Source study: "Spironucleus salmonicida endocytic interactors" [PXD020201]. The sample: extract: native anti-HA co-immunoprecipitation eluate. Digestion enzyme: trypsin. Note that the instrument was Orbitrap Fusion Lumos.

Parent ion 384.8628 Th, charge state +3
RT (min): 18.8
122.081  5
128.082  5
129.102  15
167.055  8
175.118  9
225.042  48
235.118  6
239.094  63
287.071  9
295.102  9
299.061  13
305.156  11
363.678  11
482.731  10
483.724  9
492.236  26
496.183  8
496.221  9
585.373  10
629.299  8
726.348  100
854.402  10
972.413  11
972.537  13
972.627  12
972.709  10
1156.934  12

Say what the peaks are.
175.118 → y1 +R
492.236 → y3 +WM
629.299 → y4 +H
726.348 → y5 +P
363.678 → y5++
854.402 → y6 +Q

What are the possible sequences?
VAQQPHWMR
Confidence: very strong, 99%
Could also be: none

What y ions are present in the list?
y1, y3, y4, y5 and y6.

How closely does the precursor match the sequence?
Taking 384.8626 as the calculated m/z, the error equals +0.6 ppm.

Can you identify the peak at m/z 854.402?
It is y6 at m/z 854.402: the last 6 residues (QPHWMR), charge 1+.

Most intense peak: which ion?
Ion y5 is the peak at m/z 726.348: the last 5 residues (PHWMR), charge 1+.